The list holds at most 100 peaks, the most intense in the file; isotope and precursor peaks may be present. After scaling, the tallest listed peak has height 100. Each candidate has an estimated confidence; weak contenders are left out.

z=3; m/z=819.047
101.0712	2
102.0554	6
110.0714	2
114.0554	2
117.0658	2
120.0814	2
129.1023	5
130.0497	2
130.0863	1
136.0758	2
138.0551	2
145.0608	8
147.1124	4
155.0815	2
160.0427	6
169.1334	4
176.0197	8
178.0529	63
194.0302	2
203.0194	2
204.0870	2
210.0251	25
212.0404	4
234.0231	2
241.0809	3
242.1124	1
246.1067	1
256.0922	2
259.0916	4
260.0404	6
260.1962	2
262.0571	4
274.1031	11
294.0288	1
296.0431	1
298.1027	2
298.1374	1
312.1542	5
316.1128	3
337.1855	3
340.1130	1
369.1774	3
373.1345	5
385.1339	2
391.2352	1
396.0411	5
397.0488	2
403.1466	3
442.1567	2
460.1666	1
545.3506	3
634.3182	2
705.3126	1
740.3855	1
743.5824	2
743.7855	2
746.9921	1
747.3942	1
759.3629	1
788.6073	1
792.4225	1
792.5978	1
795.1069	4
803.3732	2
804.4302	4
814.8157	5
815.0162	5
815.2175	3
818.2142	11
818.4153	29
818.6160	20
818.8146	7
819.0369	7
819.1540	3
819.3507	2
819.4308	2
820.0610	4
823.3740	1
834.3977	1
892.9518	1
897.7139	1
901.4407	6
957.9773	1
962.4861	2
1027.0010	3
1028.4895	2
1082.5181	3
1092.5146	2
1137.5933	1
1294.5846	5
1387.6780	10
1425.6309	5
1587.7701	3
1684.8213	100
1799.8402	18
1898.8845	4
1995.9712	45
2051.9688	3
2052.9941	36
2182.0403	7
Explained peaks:
147.1124,y1
260.1962,y2
391.2352,y3
634.3182,y5
1387.6780,y11
1587.7701,y13
1684.8213,y14
1799.8402,y15
1898.8845,y16
1995.9712,y17
2052.9941,y18
1027.0010,y18 2+
2182.0403,y19
145.0608,b2
274.1031,b3
403.1466,b4
460.1666,b5
129.1023,y1-H2O
130.0863,y1-NH3
834.3977,y14-NH3 2+
1082.5181,y19-H2O 2+
256.0922,b3-H2O
385.1339,b4-H2O
442.1567,b5-H2O
117.0658,a2
246.1067,a3
155.0815,GP internal
241.0809,EE-H2O internal
259.0916,EE internal
298.1027,GEE-H2O internal
298.1374,PAE internal
312.1542,PVD internal
316.1128,GEE internal
369.1774,GPVD internal
373.1345,EEN internal
102.0554,immonium E
Proposed peptides:
1. SGEEGPVDPAEPIREEENEMIK (confidence 99%)
Elemental formula: C102H163N27O41S; Monoisotopic mass: 2454.1220 Da; Matched intensity: 50%; Backbone bonds with an ion: 13 of 21; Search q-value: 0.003; From protein: Promotilin (MLN, P12872); Residues: 57-78; Species: Homo sapiens; Neutral mass: 2454.119 Da

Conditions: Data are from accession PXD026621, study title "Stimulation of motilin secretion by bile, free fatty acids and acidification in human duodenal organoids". The sample is from Homo sapiens. FACS-sorted organoid cells lysed in 6 M guanidine hydrochloride, freeze-thawed, dried, HLB solid-phase extraction, reduction and alkylation; nano-LC-MS/MS on Q Exactive Plus, label-free, searched with PEAKS (no enzyme). Conditions of this sample: strain: MLN-Venus human duodenal organoid line; material: FACS-sorted duodenal organoid cells; genotype: MLN-Venus reporter knock-in; medium: IF* organoid medium with Notch and MEK inhibitors (DAPT, PD0325901); extract: 6 M guanidine hydrochloride lysis, solid-phase extraction, reduced and alkylated. The proteins had been digested by trypsin.